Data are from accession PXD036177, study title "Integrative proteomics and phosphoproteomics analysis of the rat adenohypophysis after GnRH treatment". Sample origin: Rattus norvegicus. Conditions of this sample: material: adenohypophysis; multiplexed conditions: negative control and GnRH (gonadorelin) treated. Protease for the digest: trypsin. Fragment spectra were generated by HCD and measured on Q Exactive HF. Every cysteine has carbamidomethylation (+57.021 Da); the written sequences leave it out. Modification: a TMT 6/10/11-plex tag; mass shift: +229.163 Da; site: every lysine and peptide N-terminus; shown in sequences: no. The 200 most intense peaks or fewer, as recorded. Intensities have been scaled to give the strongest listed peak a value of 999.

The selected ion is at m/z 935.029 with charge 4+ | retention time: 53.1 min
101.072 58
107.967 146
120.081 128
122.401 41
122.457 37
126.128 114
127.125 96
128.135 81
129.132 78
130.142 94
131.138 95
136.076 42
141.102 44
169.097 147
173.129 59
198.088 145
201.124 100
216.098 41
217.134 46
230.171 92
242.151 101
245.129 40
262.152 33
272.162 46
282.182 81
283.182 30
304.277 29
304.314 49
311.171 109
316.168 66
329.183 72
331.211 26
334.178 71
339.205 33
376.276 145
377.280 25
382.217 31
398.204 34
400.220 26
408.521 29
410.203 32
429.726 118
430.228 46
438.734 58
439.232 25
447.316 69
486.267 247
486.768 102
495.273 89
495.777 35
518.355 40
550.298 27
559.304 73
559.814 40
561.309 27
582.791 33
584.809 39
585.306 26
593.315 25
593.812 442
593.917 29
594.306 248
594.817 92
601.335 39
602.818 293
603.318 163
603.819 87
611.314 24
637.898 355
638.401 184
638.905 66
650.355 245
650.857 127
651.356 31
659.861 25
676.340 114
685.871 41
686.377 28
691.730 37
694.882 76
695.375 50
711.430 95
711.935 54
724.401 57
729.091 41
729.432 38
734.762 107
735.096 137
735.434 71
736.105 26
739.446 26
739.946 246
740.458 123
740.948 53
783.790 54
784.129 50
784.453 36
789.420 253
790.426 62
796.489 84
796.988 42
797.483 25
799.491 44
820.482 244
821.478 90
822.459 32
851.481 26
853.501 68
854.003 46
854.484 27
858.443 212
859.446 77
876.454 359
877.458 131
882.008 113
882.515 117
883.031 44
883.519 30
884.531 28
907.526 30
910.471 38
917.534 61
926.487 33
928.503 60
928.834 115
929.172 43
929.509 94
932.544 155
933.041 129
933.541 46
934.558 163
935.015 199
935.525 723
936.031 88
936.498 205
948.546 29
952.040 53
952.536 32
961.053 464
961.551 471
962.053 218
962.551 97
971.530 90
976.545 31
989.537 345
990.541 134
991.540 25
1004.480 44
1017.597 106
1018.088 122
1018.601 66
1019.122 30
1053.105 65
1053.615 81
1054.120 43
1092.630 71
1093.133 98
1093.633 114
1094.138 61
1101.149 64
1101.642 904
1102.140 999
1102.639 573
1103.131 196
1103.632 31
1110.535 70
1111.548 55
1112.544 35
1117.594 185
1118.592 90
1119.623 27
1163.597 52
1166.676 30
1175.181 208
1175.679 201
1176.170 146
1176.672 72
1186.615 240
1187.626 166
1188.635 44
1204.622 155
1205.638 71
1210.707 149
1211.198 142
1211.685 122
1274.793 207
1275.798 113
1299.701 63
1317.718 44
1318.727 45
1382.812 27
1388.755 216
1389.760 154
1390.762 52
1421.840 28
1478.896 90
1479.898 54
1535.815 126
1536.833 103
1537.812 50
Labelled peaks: 101.07: imm(Q) | 120.08: imm(F) | 126.13: tag reporter | 127.13: tag reporter | 128.14: tag reporter | 129.13: tag reporter | 130.14: tag reporter | 131.14: tag reporter | 141.10: PA-CO internal | 169.10: PA internal | 173.13: LS-CO internal | 198.09: QS-H2O internal | 201.12: LS internal | 216.10: QS internal | 217.13: FP-CO internal | 230.17: intact tag | 242.15: LQ internal | 245.13: FP internal | 272.16: SIA internal | 282.18: PAI internal | 311.17: SLQ-H2O internal | 316.17: AFP internal | 329.18: SLQ internal | 339.21: PAIG internal | 376.28: y1 | 377.28: y1 iso1 | 400.22: QSIA internal | 447.32: y2 | 561.31: b3 | 637.90: y7(2+) | 638.40: y7(2+) iso1 | 638.91: y7(2+) iso2 | 676.34: b4 | 711.43: y8(2+) | 711.94: y8(2+) iso1 | 734.76: y17(3+) | 735.10: y17(3+) iso1 | 735.43: y17(3+) iso2 | 739.95: y9(2+) | 783.79: y18(3+) | 784.13: y18(3+) iso1 | 789.42: b5 | 790.43: b5 iso1 | 796.49: y10(2+) | 796.99: y10(2+) iso1 | 797.48: y10(2+) iso2 | 820.48: y5 | 853.50: y11(2+) | 854.00: y11(2+) iso1 | 858.44: b6-H2O | 859.45: b6-H2O iso1 | 876.45: b6 | 877.46: b6 iso1 | 882.01: y12(2+) | 882.52: y12(2+) iso1 | 932.54: y13(2+) | 933.04: y13(2+) iso1 | 933.54: y13(2+) iso2 | 952.04: y14-H2O(2+) | 952.54: y14-H2O(2+) iso1 | 961.05: y14(2+) | 961.55: y14(2+) iso1 | 962.05: y14(2+) iso2 | 962.55: y14(2+) iso3 | 971.53: b7-H2O | 989.54: b7 | 990.54: b7 iso1 | 991.54: b7 iso2 | 1017.60: y15(2+) | 1053.11: y16(2+) | 1053.62: y16(2+) iso1 | 1054.12: y16(2+) iso2 | 1092.63: y17-H2O(2+) | 1093.13: y17-H2O(2+) iso1 | 1093.63: y17-H2O(2+) iso2 | 1094.14: y17-H2O(2+) iso3 | 1101.64: y17(2+) | 1102.14: y17(2+) iso1 | 1102.64: y17(2+) iso2 | 1117.59: b8 | 1118.59: b8 iso1 | 1166.68: y18-NH3(2+) | 1175.18: y18(2+) | 1175.68: y18(2+) iso1 | 1186.62: b9-H2O | 1187.63: b9-H2O iso1 | 1188.64: b9-H2O iso2 | 1204.62: b9 | 1210.71: y19(2+) | 1211.20: y19(2+) iso1 | 1274.79: y7 | 1275.80: y7 iso1 | 1299.70: b10-H2O | 1317.72: b10 | 1318.73: b10 iso1 | 1388.76: b11 | 1389.76: b11 iso1 | 1390.76: b11 iso2 | 1421.84: y8 | 1478.90: y9 | 1479.90: y9 iso1 | 1535.82: b12
Likeliest peptide: TTEDLSLQSIAFPAIGTGNLGFPKPEFAK
Assignment confidence: confident
Modified residues: only the fixed ones
Chemical formula: C164[13C]12H277N36[15N]3O49
Calculated monoisotopic mass: 3736.0696 Da
Explained intensity: 64%
Backbone bonds with an ion: 23 of 28
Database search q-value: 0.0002
Observed mass: 3736.087 Da